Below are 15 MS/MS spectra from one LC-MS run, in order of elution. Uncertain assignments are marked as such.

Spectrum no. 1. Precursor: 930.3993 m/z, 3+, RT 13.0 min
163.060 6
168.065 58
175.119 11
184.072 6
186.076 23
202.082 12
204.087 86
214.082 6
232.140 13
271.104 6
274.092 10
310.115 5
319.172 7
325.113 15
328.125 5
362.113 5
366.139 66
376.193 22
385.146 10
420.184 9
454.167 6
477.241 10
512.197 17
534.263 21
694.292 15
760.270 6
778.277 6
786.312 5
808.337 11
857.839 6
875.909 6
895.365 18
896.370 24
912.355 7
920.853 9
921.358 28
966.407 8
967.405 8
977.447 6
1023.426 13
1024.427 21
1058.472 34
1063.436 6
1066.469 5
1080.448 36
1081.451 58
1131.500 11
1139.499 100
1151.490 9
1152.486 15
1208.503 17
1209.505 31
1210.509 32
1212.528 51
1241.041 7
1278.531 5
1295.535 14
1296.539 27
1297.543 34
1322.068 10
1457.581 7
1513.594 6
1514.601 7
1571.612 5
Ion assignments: 175.119: y1, 184.072: SGG-H2O internal, 202.082: SGG internal, 232.140: y2, 319.172: y3, 362.113: SNC[Carbamidomethyl] internal, 376.193: y4, 477.241: y5, 534.263: y6, 694.292: y7, 808.337: y8, 895.365: y9, 896.370: y9 isotope, 920.853: y22-NH3++, 921.358: y22-NH3++ isotope, 966.407: y10, 967.405: y10 isotope, 1023.426: y11, 1024.427: y11 isotope, 1080.448: y12, 1081.451: y12 isotope, 1151.490: y13, 1152.486: y13 isotope, 1208.503: y14, 1209.505: y14 isotope, 1210.509: y14 2nd isotope, 1295.535: y15, 1296.539: y15 isotope, 1297.543: y15 2nd isotope
What it could be:
1. M[Oxidation]AAAAVQGGRSGGSGGC[Carbamidomethyl]SGAGGASNC[Carbamidomethyl]GTGSGR isolated at M+3 | 0.90
Share of listed intensity explained: 46%
Observed mass: 2788.176 Da (M+3 peak)
Residues the ladder does not order: M1-C17

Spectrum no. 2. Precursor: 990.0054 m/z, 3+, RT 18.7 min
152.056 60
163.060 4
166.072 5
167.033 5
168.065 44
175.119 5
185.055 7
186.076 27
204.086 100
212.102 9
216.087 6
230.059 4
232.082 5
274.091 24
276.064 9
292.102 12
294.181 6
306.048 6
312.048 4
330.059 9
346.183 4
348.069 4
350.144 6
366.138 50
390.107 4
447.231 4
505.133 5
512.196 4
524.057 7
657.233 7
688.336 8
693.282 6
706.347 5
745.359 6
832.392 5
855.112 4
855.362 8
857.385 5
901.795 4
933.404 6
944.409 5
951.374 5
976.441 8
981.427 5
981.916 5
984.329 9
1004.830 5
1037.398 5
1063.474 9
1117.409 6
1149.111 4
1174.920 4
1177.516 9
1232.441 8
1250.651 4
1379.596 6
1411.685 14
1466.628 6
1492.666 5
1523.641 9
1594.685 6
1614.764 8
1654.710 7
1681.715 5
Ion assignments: 276.064: b2, 294.181: y2, 390.107: b3, 505.133: b4, 693.282: y12++, 857.385: y7, 944.409: y8, 951.374: y17++, 984.329: p-NH3+++, 1037.398: y19++, 1063.474: y9-H2O, 1117.409: y20++, 1174.920: y21++, 1232.441: y22++
What it could be:
1. C[Carbamidomethyl]DNDN[Deamidated]DC[Carbamidomethyl]GDNSDEAGC[Carbamidomethyl]SHSC[Carbamidomethyl]SSTQFK | 0.85
Share of listed intensity explained: 13%
Observed mass: 2966.994 Da
Residues the ladder does not order: C1-D2, G8-D9, N10-A14, G15-H18, C20-Q24, F25-K26

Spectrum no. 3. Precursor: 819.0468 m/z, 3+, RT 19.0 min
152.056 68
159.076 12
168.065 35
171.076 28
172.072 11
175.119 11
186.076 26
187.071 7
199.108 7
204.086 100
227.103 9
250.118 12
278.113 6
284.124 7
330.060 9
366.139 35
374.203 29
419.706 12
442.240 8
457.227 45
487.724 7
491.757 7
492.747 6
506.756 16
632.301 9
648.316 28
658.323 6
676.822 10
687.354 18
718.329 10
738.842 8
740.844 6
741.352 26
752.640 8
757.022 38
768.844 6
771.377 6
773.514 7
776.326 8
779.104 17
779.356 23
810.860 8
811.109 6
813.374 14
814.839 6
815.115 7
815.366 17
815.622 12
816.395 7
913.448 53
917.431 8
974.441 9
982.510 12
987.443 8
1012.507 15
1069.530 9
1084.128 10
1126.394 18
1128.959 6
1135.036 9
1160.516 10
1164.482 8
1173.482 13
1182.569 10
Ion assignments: 159.076: a2, 187.071: b2, 374.203: y4, 506.756: y11++, 632.301: y7, 648.316: y14++, 676.822: y15++, 740.844: y16++, 757.022: y25+++, 776.326: b8, 813.374: p-NH3+++, 1012.507: y11, 1069.530: y12, 1135.036: y25++, 1160.516: b13, 1182.569: y13
What it could be:
1. GEP[Oxidation]GPQGHAGAQGP[Oxidation]P[Oxidation]GPP[Oxidation]GINGSP[Oxidation]GGK | 0.30
2. GEPGP[Oxidation]QGHAGAQGP[Oxidation]P[Oxidation]GPP[Oxidation]GINGSP[Oxidation]GGK | 0.10
Observed mass: 2454.119 Da

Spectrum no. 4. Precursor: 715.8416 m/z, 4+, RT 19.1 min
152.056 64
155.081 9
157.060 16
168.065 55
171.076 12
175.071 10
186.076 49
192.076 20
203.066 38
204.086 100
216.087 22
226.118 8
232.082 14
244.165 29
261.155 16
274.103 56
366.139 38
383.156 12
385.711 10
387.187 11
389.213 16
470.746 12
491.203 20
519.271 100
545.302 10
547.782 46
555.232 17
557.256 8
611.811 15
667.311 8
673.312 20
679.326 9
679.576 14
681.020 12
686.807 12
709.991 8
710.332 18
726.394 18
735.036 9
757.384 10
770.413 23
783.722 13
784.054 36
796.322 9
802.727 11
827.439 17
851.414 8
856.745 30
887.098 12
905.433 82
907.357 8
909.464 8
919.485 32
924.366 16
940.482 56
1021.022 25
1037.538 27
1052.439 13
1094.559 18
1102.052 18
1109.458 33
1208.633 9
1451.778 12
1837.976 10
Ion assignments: -
What it could be: unassigned
Observed mass: 2859.337 Da

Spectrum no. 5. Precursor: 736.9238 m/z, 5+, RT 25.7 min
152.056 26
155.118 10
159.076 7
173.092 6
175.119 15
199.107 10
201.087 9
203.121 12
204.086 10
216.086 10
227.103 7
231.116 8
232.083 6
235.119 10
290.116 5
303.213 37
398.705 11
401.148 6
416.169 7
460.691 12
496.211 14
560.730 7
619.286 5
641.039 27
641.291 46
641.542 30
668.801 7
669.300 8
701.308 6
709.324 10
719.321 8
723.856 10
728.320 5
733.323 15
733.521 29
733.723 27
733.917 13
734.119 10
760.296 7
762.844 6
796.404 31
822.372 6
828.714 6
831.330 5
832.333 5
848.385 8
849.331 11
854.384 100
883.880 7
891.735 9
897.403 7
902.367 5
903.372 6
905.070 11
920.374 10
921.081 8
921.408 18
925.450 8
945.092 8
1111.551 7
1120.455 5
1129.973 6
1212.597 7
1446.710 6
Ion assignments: 159.076: GT internal, 173.092: AE-CO internal, 175.119: y1, 199.107: TP internal, 201.087: AE internal, 227.103: EP internal, 235.119: PH internal, 290.116: b3, 303.213: y2, 398.705: y7++, 401.148: b4-H2O, 723.856: y13++, 733.323: p-H2O^5, 733.521: p-NH3^5, 733.723: p-NH3^5 isotope, 733.917: p-NH3^5 2nd isotope, 734.119: p-NH3^5 3rd isotope, 760.296: b8-H2O, 796.404: y7, 831.330: b9-H2O, 832.333: b9-H2O isotope, 849.331: b9, 854.384: y22+++, 897.403: y23+++, 902.367: b10-H2O, 903.372: b10-H2O isotope, 920.374: b10, 921.081: y24+++, 921.408: y24+++ isotope, 925.450: y8, 1111.551: y10, 1120.455: b12, 1212.597: y11, 1446.710: y13
What it could be:
1. MGTESQGSAAAEPEDDSFHWTPHTSVEPGHSDKR | 0.90
Share of listed intensity explained: 58%
Observed mass: 3679.583 Da
Termini: one end was not made by the enzyme
Residues the ladder does not order: M1-T3, E4-A9, P13-T21, P22-H23, S25-V26, P28-D32

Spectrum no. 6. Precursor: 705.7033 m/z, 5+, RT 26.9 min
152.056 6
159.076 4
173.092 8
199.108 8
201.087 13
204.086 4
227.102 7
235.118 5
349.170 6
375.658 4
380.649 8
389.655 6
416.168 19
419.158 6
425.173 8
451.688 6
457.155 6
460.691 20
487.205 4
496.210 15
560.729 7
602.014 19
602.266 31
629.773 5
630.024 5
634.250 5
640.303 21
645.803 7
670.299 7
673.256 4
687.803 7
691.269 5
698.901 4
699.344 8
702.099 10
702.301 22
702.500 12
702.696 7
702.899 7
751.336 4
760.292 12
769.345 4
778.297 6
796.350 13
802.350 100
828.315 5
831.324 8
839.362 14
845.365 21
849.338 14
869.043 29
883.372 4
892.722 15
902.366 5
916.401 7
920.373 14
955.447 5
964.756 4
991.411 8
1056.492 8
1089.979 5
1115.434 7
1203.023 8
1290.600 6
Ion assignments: 159.076: GT internal, 173.092: AE-CO internal, 199.108: TP internal, 201.087: AE internal, 227.102: EP internal, 235.118: PH internal, 349.170: y3, 419.158: b4, 457.155: PEDD internal, 634.250: b6, 640.303: y6, 645.803: y12++, 673.256: b7-H2O, 691.269: b7, 702.099: p-H2O^5, 702.301: p-NH3^5, 702.500: p-NH3^5 isotope, 702.696: p-NH3^5 2nd isotope, 702.899: p-NH3^5 3rd isotope, 751.336: y7-H2O, 760.292: b8-H2O, 769.345: y7, 778.297: b8, 802.350: y21+++, 831.324: b9-H2O, 845.365: y22+++, 849.338: b9, 869.043: y23+++, 892.722: y24+++, 902.366: b10-H2O, 916.401: y25+++, 920.373: b10, 955.447: y9, 991.411: b11, 1056.492: y10, 1089.979: y19++, 1203.023: y21++, 1290.600: y12
What it could be:
1. MGTESQGSAAAEPEDDSFHWTPHTSVEPGHSDK | 0.90
Share of listed intensity explained: 65%
Observed mass: 3523.480 Da
Termini: one end was not made by the enzyme
Residues the ladder does not order: M1-E4, S5-Q6, P13-E14, D15-T21, P22-H23, S25-V26, P28-H30, S31-K33

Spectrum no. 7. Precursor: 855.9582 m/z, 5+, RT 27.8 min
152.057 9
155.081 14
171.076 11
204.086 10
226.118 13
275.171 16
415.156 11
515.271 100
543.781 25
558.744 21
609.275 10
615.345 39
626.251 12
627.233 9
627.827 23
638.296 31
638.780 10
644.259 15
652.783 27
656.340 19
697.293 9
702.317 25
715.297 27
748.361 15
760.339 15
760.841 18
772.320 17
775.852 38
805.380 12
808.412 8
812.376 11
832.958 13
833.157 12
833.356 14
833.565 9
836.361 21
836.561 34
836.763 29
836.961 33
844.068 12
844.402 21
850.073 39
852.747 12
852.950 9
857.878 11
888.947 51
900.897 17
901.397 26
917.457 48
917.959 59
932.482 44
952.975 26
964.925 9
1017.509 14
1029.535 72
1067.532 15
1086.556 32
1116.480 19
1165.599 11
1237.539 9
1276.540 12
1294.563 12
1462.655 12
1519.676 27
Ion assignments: 226.118: b2, 558.744: y10++, 638.296: y6, 638.780: b11-NH3++, 652.783: y12++, 702.317: y13++, 775.852: y14++, 836.361: p-H3PO4^5, 836.561: p-H3PO4^5 isotope, 836.763: p-H3PO4^5 2nd isotope, 836.961: p-H3PO4^5 3rd isotope, 900.897: y16++, 901.397: y16++ isotope, 964.925: y17++, 1116.480: y10, 1276.540: b11-NH3
What it could be:
1. QPQENTTHVEEVTEAGDS[Phospho]EGEQSYFVSTPDEHPGGHDR | 0.30
2. QPQENTTHVEEVT[Phospho]EAGDSEGEQSYFVSTPDEHPGGHDR | 0.15
3. QPQENT[Phospho]THVEEVTEAGDSEGEQSYFVSTPDEHPGGHDR | 0.05
4. QPQENTT[Phospho]HVEEVTEAGDSEGEQSYFVSTPDEHPGGHDR | 0.05
Observed mass: 4274.755 Da

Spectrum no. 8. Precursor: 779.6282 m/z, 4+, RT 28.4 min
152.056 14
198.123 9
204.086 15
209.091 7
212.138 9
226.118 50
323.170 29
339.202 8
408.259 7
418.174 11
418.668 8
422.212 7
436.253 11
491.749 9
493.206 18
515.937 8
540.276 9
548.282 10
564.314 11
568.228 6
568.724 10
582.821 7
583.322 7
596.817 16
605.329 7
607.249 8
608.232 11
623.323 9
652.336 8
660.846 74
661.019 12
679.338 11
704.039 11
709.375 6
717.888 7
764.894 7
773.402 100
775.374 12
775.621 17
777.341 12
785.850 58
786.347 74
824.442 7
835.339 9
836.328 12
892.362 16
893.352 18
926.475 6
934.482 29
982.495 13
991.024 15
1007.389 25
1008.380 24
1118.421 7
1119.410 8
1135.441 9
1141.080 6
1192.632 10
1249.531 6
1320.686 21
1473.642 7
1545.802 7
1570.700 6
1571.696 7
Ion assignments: 226.118: b2-H2O, 323.170: PQP internal, 339.202: PLQ internal, 418.174: y7++, 436.253: PLQP internal, 491.749: b9++, 493.206: y4, 515.937: b14+++, 540.276: b10++, 548.282: b15+++, 564.314: PLQPQ internal, 568.228: y10++, 596.817: b11++, 607.249: y5, 623.323: b17+++, 652.336: b12-NH3++, 660.846: b12++, 661.019: b18+++, 679.338: PPQIQN[Deamidated] internal, 709.375: b13++, 764.894: b14-NH3++, 773.402: b14++, 775.374: p-NH3++++, 775.621: p-NH3++++ isotope, 777.341: y14-NH3++, 785.850: y14++, 786.347: y14++ isotope, 835.339: y7, 892.362: y8, 934.482: b17++, 982.495: b9, 991.024: b18++, 1007.389: y9, 1118.421: y10-NH3, 1135.441: y10, 1141.080: b21++, 1192.632: b11, 1320.686: b12, 1473.642: y13, 1545.802: b14, 1570.700: y14, 1571.696: y14 isotope
What it could be:
1. DKVERPEAGPLQPQPPQIQN[Deamidated]GPMNGC[Carbamidomethyl]EK | 0.90
2. DKVERPEAGPLQPQPPQIQNGPMN[Deamidated]GC[Carbamidomethyl]EK | 0.05
Share of listed intensity explained: 78%
Observed mass: 3114.484 Da
Residues the ladder does not order: D1-G9, P16-Q17, P22-M23, G25-K28

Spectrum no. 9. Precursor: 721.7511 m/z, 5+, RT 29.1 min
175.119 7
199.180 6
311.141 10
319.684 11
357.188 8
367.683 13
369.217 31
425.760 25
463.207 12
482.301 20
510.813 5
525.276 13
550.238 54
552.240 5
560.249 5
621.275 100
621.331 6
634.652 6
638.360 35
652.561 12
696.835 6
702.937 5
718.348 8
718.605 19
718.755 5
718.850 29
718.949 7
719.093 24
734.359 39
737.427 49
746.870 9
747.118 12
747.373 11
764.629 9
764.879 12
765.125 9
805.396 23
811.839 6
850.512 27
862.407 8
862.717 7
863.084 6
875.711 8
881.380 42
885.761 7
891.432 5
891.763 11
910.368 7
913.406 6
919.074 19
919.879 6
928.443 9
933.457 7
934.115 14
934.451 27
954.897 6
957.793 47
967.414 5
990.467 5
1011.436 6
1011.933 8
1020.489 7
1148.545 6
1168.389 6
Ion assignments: 175.119: y1, 311.141: y5++, 319.684: b6++, 357.188: b3, 367.683: y6++, 369.217: b7++, 425.760: b8++, 463.207: y3, 482.301: b9++, 510.813: b10++, 525.276: b5, 550.238: y4, 621.275: y5, 621.331: b6-NH3, 638.360: b6, 718.348: p-NH3^5, 734.359: y6, 737.427: b7, 805.396: y7, 850.512: b8, 881.380: y24+++, 891.432: b25+++, 891.763: b25+++ isotope, 919.074: y25+++, 933.457: y8, 934.115: b26+++, 934.451: b26+++ isotope, 957.793: b27+++, 1020.489: y9, 1148.545: y11
What it could be:
1. KNNPAIVIIGNN[Deamidated]GQIHYDHQNDGASQALASC[Carbamidomethyl]QR | 0.70
2. KNNPAIVIIGN[Deamidated]NGQIHYDHQNDGASQALASC[Carbamidomethyl]QR | 0.15
3. KNNPAIVIIGNNGQIHYDHQN[Deamidated]DGASQALASC[Carbamidomethyl]QR | 0.10
Observed mass: 3603.719 Da

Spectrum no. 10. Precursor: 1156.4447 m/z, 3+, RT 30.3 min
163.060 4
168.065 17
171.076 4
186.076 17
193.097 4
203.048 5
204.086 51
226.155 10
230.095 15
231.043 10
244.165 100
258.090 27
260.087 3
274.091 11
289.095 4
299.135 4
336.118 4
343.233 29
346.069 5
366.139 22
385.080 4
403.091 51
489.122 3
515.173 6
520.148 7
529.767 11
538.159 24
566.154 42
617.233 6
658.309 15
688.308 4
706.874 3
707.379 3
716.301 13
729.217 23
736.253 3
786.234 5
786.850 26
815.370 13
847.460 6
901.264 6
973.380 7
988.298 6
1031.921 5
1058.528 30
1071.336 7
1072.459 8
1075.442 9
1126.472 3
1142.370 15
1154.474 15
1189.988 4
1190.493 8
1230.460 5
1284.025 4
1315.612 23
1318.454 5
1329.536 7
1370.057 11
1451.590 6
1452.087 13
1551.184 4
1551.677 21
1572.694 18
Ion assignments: 203.048: a2, 226.155: y2-H2O, 230.095: PC[Carbamidomethyl]-CO internal, 231.043: b2, 244.165: y2, 258.090: PC[Carbamidomethyl] internal, 260.087: SDG internal, 289.095: C[Carbamidomethyl]Q internal, 299.135: PGGS internal, 336.118: DGY internal, 343.233: y3, 346.069: b3, 385.080: b4-H2O, 403.091: b4, 515.173: PC[Carbamidomethyl]PC[Carbamidomethyl] internal, 529.767: y11++, 538.159: a5, 566.154: b5, 658.309: y13++, 729.217: b6, 786.234: b7, 786.850: y15++, 901.264: b8, 988.298: b9, 1031.921: y19++, 1058.528: y11, 1071.336: b10-H2O, 1075.442: y20++, 1142.370: b11-H2O, 1154.474: y22++, 1189.988: y23++, 1190.493: y23++ isotope, 1284.025: y25++, 1315.612: y13, 1318.454: b13, 1370.057: y27++, 1451.590: y28++, 1452.087: y28++ isotope, 1572.694: y15
What it could be:
1. C[Pyro-carbamidomethyl]SDGYYGDSTAGTSSDC[Carbamidomethyl]QPC[Carbamidomethyl]PC[Carbamidomethyl]PGGSSC[Carbamidomethyl]AVVPK | 0.75
Observed mass: 3466.312 Da

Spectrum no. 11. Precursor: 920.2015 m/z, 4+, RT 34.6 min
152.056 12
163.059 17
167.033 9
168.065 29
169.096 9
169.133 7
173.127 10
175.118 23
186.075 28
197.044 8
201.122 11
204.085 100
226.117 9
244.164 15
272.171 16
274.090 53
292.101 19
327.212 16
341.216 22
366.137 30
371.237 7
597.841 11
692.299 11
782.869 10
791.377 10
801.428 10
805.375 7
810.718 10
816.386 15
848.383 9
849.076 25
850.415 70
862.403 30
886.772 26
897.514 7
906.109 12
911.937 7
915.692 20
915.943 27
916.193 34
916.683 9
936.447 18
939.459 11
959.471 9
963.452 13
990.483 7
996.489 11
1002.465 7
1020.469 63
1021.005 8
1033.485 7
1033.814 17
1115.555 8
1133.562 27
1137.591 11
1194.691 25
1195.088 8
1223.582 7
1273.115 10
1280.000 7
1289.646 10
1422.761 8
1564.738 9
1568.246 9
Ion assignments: 175.118: y1, 692.299: y5, 801.428: b16-H3PO4++, 805.375: y6, 849.076: b25+++, 850.415: b16++, 862.403: y7, 886.772: b26+++, 915.692: p-H2O++++, 915.943: p-NH3++++, 916.193: p-NH3++++ isotope, 939.459: b28+++, 963.452: y8, 1002.465: y9-H2O, 1020.469: y9, 1021.005: b19++, 1115.555: y10-H2O, 1133.562: y10, 1223.582: b24++, 1273.115: b25++, 1289.646: y12, 1564.738: b31-H2O++
What it could be:
1. STVC[Carbamidomethyl]KPRS[Phospho]PKPAAPAAPPFSSSSGVLGTGLC[Carbamidomethyl]ELDR | 0.50
2. S[Phospho]TVC[Carbamidomethyl]KPRSPKPAAPAAPPFSSSSGVLGTGLC[Carbamidomethyl]ELDR | 0.30
3. ST[Phospho]VC[Carbamidomethyl]KPRSPKPAAPAAPPFSSSSGVLGTGLC[Carbamidomethyl]ELDR | 0.10
Observed mass: 3676.777 Da

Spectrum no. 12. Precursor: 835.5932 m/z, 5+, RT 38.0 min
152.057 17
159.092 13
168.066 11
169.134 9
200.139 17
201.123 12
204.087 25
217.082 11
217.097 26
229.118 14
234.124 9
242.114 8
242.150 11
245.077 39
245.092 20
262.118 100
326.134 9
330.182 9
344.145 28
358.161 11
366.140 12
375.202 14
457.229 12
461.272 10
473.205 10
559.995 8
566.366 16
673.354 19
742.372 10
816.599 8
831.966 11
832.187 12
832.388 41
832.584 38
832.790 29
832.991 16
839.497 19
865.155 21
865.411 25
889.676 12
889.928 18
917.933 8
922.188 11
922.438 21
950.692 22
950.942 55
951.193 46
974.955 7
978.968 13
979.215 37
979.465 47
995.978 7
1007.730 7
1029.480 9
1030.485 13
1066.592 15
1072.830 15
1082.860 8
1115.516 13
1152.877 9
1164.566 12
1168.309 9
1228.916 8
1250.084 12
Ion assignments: 159.092: immonium W, 234.124: a2, 242.114: GPS internal, 245.092: b2-NH3, 262.118: b2, 326.134: DEV-H2O internal, 344.145: DEV internal, 358.161: IDE internal, 375.202: b3, 457.229: IDEV internal, 461.272: y4, 473.205: b4-NH3, 673.354: y6, 742.372: y7-H3PO4, 832.187: p-NH3^5, 832.388: p-NH3^5 isotope, 832.584: p-NH3^5 2nd isotope, 832.790: p-NH3^5 3rd isotope, 995.978: y18++, 1029.480: y27+++, 1066.592: y10-H3PO4, 1152.877: y30+++, 1164.566: y10, 1228.916: y32+++
What it could be:
1. FNIDEVLQEWEAEHGKEETNGPSNQKPVKS[Phospho]PDNSIK | 0.90
Share of listed intensity explained: 39%
Observed mass: 4172.930 Da
Residues the ladder does not order: F1-N2, E5-V6, L7-E9, W10-E18, T19-K26, P27-S30, P31-D32, N33-K36

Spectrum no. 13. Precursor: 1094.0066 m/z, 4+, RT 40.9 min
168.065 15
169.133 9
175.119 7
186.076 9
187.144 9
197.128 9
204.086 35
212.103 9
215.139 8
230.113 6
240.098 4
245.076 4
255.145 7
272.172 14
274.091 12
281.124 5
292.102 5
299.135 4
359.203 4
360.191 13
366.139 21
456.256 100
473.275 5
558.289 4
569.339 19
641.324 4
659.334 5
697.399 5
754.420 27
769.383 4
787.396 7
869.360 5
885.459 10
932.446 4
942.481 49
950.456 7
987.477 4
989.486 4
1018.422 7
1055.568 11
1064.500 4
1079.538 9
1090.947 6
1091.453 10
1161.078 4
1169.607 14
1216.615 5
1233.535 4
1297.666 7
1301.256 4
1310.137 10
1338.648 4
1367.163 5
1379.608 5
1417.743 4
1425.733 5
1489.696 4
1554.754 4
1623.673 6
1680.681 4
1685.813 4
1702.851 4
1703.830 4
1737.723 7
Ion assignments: 175.119: y1, 187.144: a2, 197.128: b2-H2O, 212.103: TQ-H2O internal, 215.139: b2, 230.113: TQ internal, 245.076: ED internal, 255.145: y2-NH3, 272.172: y2, 359.203: y3, 360.191: YPV internal, 456.256: y4, 473.275: PVYL internal, 558.289: b5, 569.339: y5, 641.324: b6-H2O, 659.334: b6, 697.399: y6, 754.420: y7, 769.383: b7-H2O, 787.396: b7, 885.459: y8, 932.446: b8-H2O, 942.481: y9, 950.456: b8, 1055.568: y10, 1064.500: b9, 1079.538: y19++, 1161.078: y20++, 1169.607: y11, 1233.535: b11-NH3, 1297.666: y12, 1379.608: b12, 1425.733: y13, 1554.754: y14, 1623.673: b14, 1685.813: y15, 1737.723: b16
What it could be:
1. TLTQNTQYNDAEDEGGP[Oxidation]NSYPVYLMEQQNLGMGQIPSPR isolated at M+1 | 0.80
2. TLTQNTQYNDAEDEGGPNSYP[Oxidation]VYLMEQQNLGMGQIPSPR isolated at M+1 | 0.05
Observed mass: 4371.997 Da (M+1 peak)

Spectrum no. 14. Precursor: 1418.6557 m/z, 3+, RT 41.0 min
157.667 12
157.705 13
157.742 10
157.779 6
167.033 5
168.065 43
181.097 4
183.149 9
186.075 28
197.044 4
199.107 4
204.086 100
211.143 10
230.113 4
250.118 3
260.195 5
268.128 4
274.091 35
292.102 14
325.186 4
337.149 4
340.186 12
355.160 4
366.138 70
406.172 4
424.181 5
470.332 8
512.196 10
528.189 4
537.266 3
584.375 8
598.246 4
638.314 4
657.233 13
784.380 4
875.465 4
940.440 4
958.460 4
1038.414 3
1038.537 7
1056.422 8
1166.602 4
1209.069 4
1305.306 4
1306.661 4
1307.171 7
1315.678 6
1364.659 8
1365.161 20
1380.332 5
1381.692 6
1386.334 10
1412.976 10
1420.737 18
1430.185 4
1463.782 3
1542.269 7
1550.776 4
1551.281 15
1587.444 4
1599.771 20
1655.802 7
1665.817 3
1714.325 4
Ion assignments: 260.195: y2, 470.332: y4, 584.375: y5, 1038.414: b10-H2O, 1038.537: y19++, 1056.422: b10, 1209.069: y22++, 1315.678: y25-H3PO4++, 1364.659: y25++, 1365.161: y25++ isotope, 1412.976: p-NH3+++, 1430.185: y26++, 1463.782: y14, 1550.776: y29-H3PO4++, 1551.281: y29-H3PO4++ isotope, 1599.771: y29++, 1714.325: y31++
What it could be:
1. SSS[Phospho]PTSSLTQPIEMPTLSSS[Phospho]PTEERPTVGPGQQDNPLLK | 0.25
2. S[Phospho]SSPTSSLTQPIEMPTLSSS[Phospho]PTEERPTVGPGQQDNPLLK | 0.10
3. SS[Phospho]SPTSSLTQPIEMPTLSSS[Phospho]PTEERPTVGPGQQDNPLLK | 0.05
4. SSS[Phospho]PTSSLTQPIEMPTLS[Phospho]SSPTEERPTVGPGQQDNPLLK | 0.05
Observed mass: 4252.945 Da

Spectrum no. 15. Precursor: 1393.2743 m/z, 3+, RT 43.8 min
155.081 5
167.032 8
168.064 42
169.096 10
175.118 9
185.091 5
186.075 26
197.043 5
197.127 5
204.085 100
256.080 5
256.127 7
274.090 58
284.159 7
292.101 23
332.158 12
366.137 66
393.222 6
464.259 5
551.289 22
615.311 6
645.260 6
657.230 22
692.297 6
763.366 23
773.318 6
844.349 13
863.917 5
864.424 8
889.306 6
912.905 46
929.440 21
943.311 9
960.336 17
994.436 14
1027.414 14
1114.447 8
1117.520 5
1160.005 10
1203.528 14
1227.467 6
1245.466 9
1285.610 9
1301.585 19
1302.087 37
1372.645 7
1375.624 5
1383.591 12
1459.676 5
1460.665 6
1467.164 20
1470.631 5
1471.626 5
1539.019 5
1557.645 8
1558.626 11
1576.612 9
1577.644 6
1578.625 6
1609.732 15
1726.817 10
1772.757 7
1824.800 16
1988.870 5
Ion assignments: 155.081: PG internal, 169.096: AP internal, 175.118: y1, 185.091: PS internal, 197.127: PV internal, 256.127: APS internal, 284.159: PVS internal, 332.158: PSF internal, 393.222: y3, 464.259: y4, 551.289: y5, 615.311: PSFPVS internal, 692.297: y13++, 763.366: y7, 863.917: y18-H3PO4++, 864.424: y18-H3PO4++ isotope, 889.306: b8, 912.905: y18++, 929.440: y9-H3PO4, 943.311: b9-NH3, 960.336: b9, 994.436: y19++, 1027.414: y9, 1114.447: y10, 1117.520: y11-H3PO4, 1160.005: y22++, 1203.528: y23++, 1227.467: b12-H2O, 1245.466: b12, 1285.610: y13-H3PO4, 1301.585: y25++, 1302.087: y25++ isotope, 1372.645: y14-H3PO4, 1383.591: y13, 1459.676: y15-H3PO4, 1467.164: y28++, 1557.645: y15, 1558.626: b15-H2O, 1576.612: b15, 1609.732: y31++, 1726.817: y18-H3PO4, 1772.757: b17, 1824.800: y18
What it could be:
1. QSSASGY[Phospho]QAPSTPSFPVSPAYYPGLSSPATSPS[Phospho]PDSAAFR | 0.45
2. QSS[Phospho]ASGYQAPSTPSFPVSPAYYPGLSSPATSPS[Phospho]PDSAAFR | 0.15
3. QS[Phospho]SASGYQAPSTPSFPVSPAYYPGLSSPATSPS[Phospho]PDSAAFR | 0.15
4. QSSAS[Phospho]GYQAPSTPSFPVSPAYYPGLSSPATSPS[Phospho]PDSAAFR | 0.15
Observed mass: 4176.801 Da

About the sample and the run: The peptides come from proteins digested with trypsin. Fragmentation = HCD.